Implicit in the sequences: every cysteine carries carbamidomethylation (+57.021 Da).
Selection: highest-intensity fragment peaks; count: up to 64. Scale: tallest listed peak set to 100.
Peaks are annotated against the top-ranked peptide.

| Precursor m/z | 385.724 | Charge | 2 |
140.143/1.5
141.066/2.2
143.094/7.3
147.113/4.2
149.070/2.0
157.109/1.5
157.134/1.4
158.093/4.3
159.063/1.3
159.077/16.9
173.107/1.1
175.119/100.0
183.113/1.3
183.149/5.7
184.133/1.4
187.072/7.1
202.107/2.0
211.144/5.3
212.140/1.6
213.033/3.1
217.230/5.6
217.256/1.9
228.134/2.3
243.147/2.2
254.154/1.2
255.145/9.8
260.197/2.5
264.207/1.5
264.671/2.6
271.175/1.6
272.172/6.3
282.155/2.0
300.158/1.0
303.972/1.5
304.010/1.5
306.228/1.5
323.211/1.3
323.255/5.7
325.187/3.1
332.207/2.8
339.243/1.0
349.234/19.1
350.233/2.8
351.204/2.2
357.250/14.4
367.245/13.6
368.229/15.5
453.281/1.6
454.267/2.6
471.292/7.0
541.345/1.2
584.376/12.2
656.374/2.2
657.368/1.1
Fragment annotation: {"y1 +K": 147.113, "y2 +L": 260.197, "y3 +P": 357.250, "y4 +N": 471.292, "y5 +L": 584.376, "b2 +DA": 187.072, "b3 +L": 300.158, "y4-H2O": 453.281, "y4-NH3": 454.267, "a2": 159.077, "LNP internal": 325.187}
Proposed peptide: DALNPLK
How sure: high
Lower-ranked matches: -
Modifications: none
Calculated mass: 769.4334 Da
Explained intensity: 22%
Protein's organism: Danio rerio

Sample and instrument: The sample was taken from Danio rerio. Sample details: material: photoreceptor outer segments (retina); genotype: wild type sibling; time: adult, 5 months; extract: sucrose gradient enriched outer segments. Digestion of the proteins employed trypsin. Fragmentation was carried out by HCD, with Q Exactive HF as the instrument.